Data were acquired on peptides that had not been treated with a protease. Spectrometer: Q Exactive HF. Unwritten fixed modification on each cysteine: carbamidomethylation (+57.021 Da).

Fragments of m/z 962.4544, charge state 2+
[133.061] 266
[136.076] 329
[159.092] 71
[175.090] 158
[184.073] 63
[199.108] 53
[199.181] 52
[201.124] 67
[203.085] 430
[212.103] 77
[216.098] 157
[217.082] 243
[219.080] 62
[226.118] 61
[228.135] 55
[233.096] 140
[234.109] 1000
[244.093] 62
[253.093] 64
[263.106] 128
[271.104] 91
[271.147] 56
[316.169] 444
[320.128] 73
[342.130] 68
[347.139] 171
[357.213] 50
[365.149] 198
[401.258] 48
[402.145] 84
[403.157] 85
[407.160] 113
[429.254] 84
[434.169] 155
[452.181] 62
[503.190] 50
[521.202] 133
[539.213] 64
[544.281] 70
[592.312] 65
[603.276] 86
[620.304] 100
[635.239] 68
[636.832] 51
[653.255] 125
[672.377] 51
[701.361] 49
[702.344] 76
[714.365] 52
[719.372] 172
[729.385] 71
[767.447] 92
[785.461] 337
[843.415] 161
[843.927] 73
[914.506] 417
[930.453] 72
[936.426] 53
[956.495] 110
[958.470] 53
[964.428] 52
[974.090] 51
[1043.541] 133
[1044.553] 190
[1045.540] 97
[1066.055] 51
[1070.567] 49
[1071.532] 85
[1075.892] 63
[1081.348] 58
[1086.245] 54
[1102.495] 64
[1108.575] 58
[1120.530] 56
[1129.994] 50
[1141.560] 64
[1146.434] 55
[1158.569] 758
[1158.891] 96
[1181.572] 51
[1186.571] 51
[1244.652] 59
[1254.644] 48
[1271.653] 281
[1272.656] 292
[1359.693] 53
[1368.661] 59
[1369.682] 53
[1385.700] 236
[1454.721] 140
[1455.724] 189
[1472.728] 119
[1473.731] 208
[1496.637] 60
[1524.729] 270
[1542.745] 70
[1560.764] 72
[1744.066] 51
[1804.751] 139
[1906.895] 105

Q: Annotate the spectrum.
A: 133.061 (y1), 234.109 (y2), 365.149 (y3), 452.181 (y4), 539.213 (y5), 653.255 (y6), 203.085 (b2), 316.169 (b3), 429.254 (b4), 544.281 (b5), 672.377 (b6), 785.461 (b7), 914.506 (b8), 1043.541 (b9), 1158.569 (b10), 1271.653 (b11), 1385.700 (b12), 1472.728 (b13), 216.098 (y2-H2O), 217.082 (y2-NH3), 347.139 (y3-H2O), 434.169 (y4-H2O), 521.202 (y5-H2O), 635.239 (y6-H2O), 767.447 (b7-H2O), 1141.560 (b10-NH3), 1254.644 (b11-NH3), 1368.661 (b12-NH3), 1454.721 (b13-H2O), 1542.745 (b14-NH3), 175.090 (a2), 401.258 (a4), 219.080 (int(SM)), 228.135 (int(IN)), 233.096 (int(MT)), 320.128 (int(SMT)), 357.213 (int(IDK)), 407.160 (int(SSMT)), 1272.656 (b11+i), 1455.724 (b13-H2O+i), 1473.731 (b13+i)

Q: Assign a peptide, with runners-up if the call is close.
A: AMIIDKLEEDINSSMTN
Certainty: 99%

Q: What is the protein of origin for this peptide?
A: Poly(rC)-binding protein 1 (PCBP1, Q15365), residues 73 to 89.

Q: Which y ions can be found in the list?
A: y1, y2, y3, y4, y5 and y6.

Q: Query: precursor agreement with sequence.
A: With a calculated m/z of 962.4555, the error comes to -1.2 ppm.